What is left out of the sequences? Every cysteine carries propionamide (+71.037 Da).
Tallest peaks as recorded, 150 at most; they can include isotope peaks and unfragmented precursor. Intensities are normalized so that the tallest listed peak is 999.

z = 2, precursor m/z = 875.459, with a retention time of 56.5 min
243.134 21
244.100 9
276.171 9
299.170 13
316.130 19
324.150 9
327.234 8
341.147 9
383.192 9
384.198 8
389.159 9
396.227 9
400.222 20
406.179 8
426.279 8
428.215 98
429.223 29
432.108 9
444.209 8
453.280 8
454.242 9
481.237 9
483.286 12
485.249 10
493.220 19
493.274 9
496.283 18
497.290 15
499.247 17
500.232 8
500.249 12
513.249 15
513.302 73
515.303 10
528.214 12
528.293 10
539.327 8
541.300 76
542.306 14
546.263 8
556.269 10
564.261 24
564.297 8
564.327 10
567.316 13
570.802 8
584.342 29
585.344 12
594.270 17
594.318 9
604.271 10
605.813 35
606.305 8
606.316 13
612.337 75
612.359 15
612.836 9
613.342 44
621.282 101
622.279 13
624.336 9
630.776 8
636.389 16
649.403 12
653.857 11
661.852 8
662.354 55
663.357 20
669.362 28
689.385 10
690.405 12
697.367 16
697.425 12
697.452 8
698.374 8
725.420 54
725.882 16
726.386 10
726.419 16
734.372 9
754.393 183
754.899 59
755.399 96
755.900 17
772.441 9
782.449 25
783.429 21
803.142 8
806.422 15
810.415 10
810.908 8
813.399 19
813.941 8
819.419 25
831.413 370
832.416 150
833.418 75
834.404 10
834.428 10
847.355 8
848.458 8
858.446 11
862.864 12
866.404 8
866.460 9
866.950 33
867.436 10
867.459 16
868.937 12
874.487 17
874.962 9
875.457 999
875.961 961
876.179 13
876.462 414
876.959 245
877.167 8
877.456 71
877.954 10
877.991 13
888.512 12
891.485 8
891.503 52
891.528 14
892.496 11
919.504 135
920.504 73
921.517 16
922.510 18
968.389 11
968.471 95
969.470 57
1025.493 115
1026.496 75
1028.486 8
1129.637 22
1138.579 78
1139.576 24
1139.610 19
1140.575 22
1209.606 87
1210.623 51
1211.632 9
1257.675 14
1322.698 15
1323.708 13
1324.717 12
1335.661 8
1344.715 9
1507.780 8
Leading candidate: IEGGAIALGHPLGASGCR 0.99
Modified residues: only the fixed ones | Bonds covered: 14 of 17 | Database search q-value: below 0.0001 | Neutral mass: 1748.903 Da | Peptide ends: one end was not made by the enzyme | Residues whose order the peaks leave open: I1-E2, G16-R18
Matched peaks: y3 at 406.179, y4 at 493.220, y5 at 564.261, y6 at 621.282, y7 at 734.372, y8 at 831.413, y9 at 968.471, y10 at 1025.493, y10^2 at 513.249, y11 at 1138.579, y12 at 1209.606, y13 at 1322.698, y13^2 at 661.852, y14^2 at 697.367, y15^2 at 725.882, y16 at 1507.780, y16^2 at 754.393, b2 at 243.134, b5 at 428.215, b6 at 541.300, b7 at 612.337, b8 at 725.420, b9 at 782.449, b10 at 919.504, b12 at 1129.637, b14 at 1257.675, b15 at 1344.715, y3-17 at 389.159, y8-18 at 813.399, y17-17^2 at 810.415, b7-18 at 594.318, a5 at 400.222, a6 at 513.302, a7 at 584.342, a8 at 697.425, a10 at 891.503, precursor-18^2 at 866.460, precursor-17^2 at 866.950, precursor^2 at 875.457, GGAI internal at 299.170, b5+i at 429.223, b6+i at 542.306, a7+i at 585.344, b7+i at 613.342, y6+i at 622.279, y15^2+i at 726.386, b8+i at 726.419, y16^2+i at 754.899, y16^2+2i at 755.399, y16^2+3i at 755.900, y8+i at 832.416, y8+2i at 833.418, y8+3i at 834.428, precursor-17^2+i at 867.459, precursor^2+i at 875.961, precursor^2+2i at 876.462, precursor^2+3i at 876.959, b10+i at 920.504, y9+i at 969.470, y10+i at 1026.496, y11+i at 1139.576, y11+2i at 1140.575, y13+i at 1323.708, y13+2i at 1324.717

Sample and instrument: Sample: Homo sapiens. Sample conditions: material: cerebral cortex; clinical group: chronic traumatic encephalopathy; extract: sarkosyl-insoluble fraction. Cleaved with trypsin. Instrument used: timsTOF Pro.